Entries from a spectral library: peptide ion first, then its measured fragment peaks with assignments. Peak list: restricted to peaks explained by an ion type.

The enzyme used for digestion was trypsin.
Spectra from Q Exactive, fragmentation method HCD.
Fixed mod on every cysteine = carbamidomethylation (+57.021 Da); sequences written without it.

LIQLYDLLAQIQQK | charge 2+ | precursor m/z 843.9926
355.236 100 [b(3)],
199.180 76 [a(2)],
227.176 53 [b(2)],
258.145 51 [y(2)-NH3],
516.317 50 [y(4)],
715.405 50 [y(6)],
386.204 44 [y(3)-NH3],
313.189 32 [LAQ internal],
385.219 18 [y(3)-H2O],
828.494 17 [y(7)],
275.174 16 [y(2)],
468.314 16 [b(4)],
342.202 15 [DLL internal],
392.183 15 [LYD internal]
Confidence: almost certain, 99%

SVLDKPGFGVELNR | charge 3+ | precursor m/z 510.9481
988.522 100 [y(9)],
891.470 27 [y(8)],
687.379 24 [y(6)],
402.246 14 [y(3)],
215.139 14 [EL-CO internal],
187.108 14 [b(2)],
613.335 14 [y(5)-NH3],
531.289 13 [y(4)],
834.445 11 [y(7)],
494.763 9 [y(9)²⁺],
385.222 9 [y(3)-NH3],
244.129 9 [DK internal],
971.492 8 [y(9)-NH3],
272.136 6 [y(2)-NH3],
430.247 6 [KPGF internal],
411.223 6 [y(11)³⁺],
970.510 5 [y(9)-H2O],
359.169 5 [PGFG internal],
302.150 5 [PGF internal],
558.817 5 [y(10)²⁺],
458.240 5 [PGFGV internal],
243.133 3 [EL internal],
630.360 2 [y(5)],
289.162 2 [y(2)],
587.287 2 [PGFGVE internal],
874.445 2 [y(8)-NH3],
286.141 2 [GVE internal]
Confidence: almost certain, 99%

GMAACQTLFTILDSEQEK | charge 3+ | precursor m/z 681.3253
735.316 100 [y(6)],
848.398 93 [y(7)],
620.290 67 [y(5)],
387.188 43 [y(3)-NH3],
189.070 36 [b(2)],
260.107 33 [b(3)],
386.205 29 [y(3)-H2O],
276.156 23 [y(2)],
1062.529 22 [y(9)],
961.484 21 [y(8)],
702.274 19 [b(7)-H2O],
258.144 18 [y(2)-H2O],
404.215 18 [y(3)],
720.283 18 [b(7)]
Confidence: almost certain, 99%

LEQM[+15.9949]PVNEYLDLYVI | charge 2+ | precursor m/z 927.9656
518.231 100 [b(4)],
714.346 86 [b(6)],
1120.518 79 [b(9)],
392.184 76 [YLD internal],
957.440 69 [b(8)],
215.139 40 [a(2)],
243.134 37 [b(2)],
371.196 30 [b(3)],
407.156 29 [NEY internal],
342.207 26 [LDL internal],
231.170 21 [y(2)]
Confidence: almost certain, 99%

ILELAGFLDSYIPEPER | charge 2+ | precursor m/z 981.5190
627.313 100 [y(5)],
990.488 84 [y(8)],
227.175 76 [b(2)],
401.212 67 [y(3)],
199.181 59 [a(2)],
1422.678 55 [y(12)],
1218.597 50 [y(10)],
356.219 48 [b(3)],
1105.515 47 [y(9)],
243.134 38 [LE internal],
1493.750 31 [y(13)],
215.140 27 [LE-CO internal],
201.124 22 [LD-CO internal],
211.144 16 [IP internal],
740.390 14 [y(6)],
314.173 14 [ELA internal],
229.118 14 [LD internal],
384.187 13 [y(3)-NH3],
183.150 13 [IP-CO internal],
610.283 13 [y(5)-NH3],
242.149 11 [LAG internal],
185.128 11 [LA internal],
261.159 10 [FL internal],
338.211 9 [b(3)-H2O],
227.103 9 [PE internal]
Confidence: almost certain, 99%